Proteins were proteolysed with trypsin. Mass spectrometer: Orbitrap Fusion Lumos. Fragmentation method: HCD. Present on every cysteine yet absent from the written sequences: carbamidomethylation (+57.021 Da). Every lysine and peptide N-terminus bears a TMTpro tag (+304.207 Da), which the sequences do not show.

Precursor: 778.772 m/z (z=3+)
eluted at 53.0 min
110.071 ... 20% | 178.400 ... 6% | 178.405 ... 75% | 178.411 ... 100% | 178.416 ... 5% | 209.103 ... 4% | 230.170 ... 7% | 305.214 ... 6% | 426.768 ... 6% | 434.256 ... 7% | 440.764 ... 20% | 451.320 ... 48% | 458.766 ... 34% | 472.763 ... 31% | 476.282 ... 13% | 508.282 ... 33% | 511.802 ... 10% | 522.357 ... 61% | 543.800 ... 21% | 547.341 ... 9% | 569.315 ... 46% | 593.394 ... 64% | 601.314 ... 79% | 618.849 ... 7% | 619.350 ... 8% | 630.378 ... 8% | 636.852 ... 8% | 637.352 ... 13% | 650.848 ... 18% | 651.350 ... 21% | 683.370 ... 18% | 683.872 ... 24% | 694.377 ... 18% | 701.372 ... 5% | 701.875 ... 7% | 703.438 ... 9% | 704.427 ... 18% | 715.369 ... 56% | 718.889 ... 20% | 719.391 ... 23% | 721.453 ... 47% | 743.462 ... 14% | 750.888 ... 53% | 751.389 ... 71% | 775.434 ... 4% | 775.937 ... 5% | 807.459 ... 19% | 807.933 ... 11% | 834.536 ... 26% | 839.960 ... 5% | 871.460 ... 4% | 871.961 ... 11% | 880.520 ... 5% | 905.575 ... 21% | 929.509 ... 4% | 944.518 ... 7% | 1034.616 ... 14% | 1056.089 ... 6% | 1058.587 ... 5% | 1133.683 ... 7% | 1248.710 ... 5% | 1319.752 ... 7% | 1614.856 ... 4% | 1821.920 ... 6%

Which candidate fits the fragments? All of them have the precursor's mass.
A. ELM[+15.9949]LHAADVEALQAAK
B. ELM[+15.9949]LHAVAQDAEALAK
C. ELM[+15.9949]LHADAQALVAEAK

Selected: A, ELM[+15.9949]LHAADVEALQAAK. Looking at matched b and y ions, we get 23 for A, 10 for B and 12 for C.

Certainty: secure, 99%
Annotated peaks:
- Imm-H, 110.071
- internal HA, 209.103
- whole tag, 305.214
- b1, 434.256
- y1, 451.320
- b5++, 472.763
- b6++, 508.282
- y2, 522.357
- b7++, 543.800
- b2, 547.341
- y3, 593.394
- b8++, 601.314
- b3-CH4SO, 630.378
- b9++, 650.848
- b9++ 13C, 651.350
- b3, 694.377
- y4-H2O, 703.438
- y4-NH3, 704.427
- b10++, 715.369
- y4, 721.453
- b4-CH4SO, 743.462
- b11++, 750.888
- b11++ 13C, 751.389
- b4, 807.459
- y5, 834.536
- b13++, 871.460
- b5-CH4SO, 880.520
- y6, 905.575
- b5, 944.518
- y7, 1034.616
- y8, 1133.683
- y9, 1248.710
- y10, 1319.752